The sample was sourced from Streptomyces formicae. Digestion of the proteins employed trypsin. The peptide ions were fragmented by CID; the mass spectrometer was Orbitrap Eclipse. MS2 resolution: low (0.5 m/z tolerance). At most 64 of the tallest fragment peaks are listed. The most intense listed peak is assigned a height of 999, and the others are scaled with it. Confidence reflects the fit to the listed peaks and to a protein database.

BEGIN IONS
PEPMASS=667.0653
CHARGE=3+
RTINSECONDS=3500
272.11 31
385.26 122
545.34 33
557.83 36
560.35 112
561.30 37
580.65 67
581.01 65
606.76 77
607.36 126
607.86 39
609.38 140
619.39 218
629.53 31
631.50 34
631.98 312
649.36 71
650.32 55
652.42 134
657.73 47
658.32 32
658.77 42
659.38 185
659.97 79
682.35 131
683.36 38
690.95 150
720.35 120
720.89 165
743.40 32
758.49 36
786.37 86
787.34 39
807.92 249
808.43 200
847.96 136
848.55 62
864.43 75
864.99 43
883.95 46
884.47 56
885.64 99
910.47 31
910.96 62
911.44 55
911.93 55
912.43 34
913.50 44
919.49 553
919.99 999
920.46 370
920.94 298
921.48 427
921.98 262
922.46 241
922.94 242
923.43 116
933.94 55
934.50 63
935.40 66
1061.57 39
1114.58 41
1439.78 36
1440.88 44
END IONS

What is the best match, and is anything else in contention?
#1 (+304.21)-PGTPEVK(+304.21)PAELPR [99%]

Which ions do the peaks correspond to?
mz,ion
272.11,y2
385.26,y3
682.35,y6
1114.58,y7
557.83,y7^2
607.36,y8^2
1439.78,y10
720.89,y10^2
560.35,b3
786.37,b5
885.64,b6
659.38,b7^2
743.40,b9^2
807.92,b10^2
864.43,b11^2
758.49,a5
561.30,b3 iso1
683.36,y6 iso1
787.34,b5 iso1